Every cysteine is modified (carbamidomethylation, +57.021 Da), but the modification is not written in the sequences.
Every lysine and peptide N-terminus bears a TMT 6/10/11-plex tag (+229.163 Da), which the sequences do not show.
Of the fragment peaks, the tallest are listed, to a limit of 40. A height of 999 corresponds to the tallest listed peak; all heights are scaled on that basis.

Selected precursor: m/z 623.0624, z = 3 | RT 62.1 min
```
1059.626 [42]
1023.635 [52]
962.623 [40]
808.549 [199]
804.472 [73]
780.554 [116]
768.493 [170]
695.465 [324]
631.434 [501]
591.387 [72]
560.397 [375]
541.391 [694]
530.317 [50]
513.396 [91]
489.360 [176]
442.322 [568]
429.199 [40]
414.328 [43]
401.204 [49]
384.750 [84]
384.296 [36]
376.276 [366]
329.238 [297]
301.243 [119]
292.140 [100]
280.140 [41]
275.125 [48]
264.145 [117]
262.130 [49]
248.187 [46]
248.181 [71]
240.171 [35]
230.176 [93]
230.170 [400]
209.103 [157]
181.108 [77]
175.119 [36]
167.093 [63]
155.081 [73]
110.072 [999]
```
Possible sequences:
1. VLVPGIPGHHAAIK | 0.99
Modifications: only the fixed ones
Precursor mass error: +2.4 ppm
Cleavages seen: 11 of 13
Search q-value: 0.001
Peak assignments:
110.072 immonium H
541.391 b3
442.322 b2
631.434 y4
230.170 tag ion
560.397 y3
376.276 y1
695.465 b5
329.238 b1
808.549 b6
489.360 y2
768.493 y5
209.103 int. HA
301.243 a1
780.554 a6
292.140 int. PGH
513.396 a3
384.750 y5^2
181.108 int. HA-28
155.081 int. PG
530.317 y8^2
275.125 int. HH
414.328 a2
1059.626 y8
280.140 int. HAA
429.199 int. PGHH
962.623 b8

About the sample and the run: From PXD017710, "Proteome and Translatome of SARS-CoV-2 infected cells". The sample derives from Homo sapiens. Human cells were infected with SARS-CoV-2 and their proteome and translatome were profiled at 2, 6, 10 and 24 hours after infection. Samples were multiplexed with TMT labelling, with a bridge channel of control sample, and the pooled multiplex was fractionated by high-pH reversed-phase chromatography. Conditions of this sample: run type: fraction series; material: cells; fraction: 8. Proteolytic enzyme: trypsin. Recorded with HCD fragmentation (instrument: Q Exactive HF).